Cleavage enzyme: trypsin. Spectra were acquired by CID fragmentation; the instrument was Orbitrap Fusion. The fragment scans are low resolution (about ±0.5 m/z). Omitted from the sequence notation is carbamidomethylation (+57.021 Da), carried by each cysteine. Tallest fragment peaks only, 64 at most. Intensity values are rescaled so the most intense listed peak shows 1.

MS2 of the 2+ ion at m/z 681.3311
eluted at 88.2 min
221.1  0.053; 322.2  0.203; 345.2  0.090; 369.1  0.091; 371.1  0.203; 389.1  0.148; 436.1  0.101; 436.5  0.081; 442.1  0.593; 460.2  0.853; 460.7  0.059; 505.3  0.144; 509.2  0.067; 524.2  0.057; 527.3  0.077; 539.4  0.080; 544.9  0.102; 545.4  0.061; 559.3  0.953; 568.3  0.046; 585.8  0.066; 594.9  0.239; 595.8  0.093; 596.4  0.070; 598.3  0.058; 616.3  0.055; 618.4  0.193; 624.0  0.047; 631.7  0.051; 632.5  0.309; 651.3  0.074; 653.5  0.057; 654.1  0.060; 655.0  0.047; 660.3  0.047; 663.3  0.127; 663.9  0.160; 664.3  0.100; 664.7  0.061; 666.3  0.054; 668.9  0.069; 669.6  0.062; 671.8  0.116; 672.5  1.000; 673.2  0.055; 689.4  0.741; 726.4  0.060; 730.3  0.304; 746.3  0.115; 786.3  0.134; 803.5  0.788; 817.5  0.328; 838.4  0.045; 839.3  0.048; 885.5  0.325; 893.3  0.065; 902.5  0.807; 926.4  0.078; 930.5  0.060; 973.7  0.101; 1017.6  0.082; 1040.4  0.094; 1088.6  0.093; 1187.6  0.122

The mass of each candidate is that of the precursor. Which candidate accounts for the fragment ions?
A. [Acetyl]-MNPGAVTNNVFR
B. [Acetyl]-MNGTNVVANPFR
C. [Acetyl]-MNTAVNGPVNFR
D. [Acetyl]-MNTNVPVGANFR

Candidate C. b and y ion matches: 6 for A, 7 for B, 17 for C and 9 for D.

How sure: 99%
Matched peaks: y2 (322.2), y6(2+) (345.2), b3-H2O (371.1), b3 (389.1), y3 (436.1), b4-H2O (442.1), b4 (460.2), b5 (559.3), y11(2+) (594.9), y5 (632.5), p-H2O(2+) (672.5), y6 (689.4), b7 (730.3), y7-NH3 (786.3), y7 (803.5), y8-NH3 (885.5), y8 (902.5), b9 (926.4), y9 (973.7), b10 (1040.4), b11 (1187.6)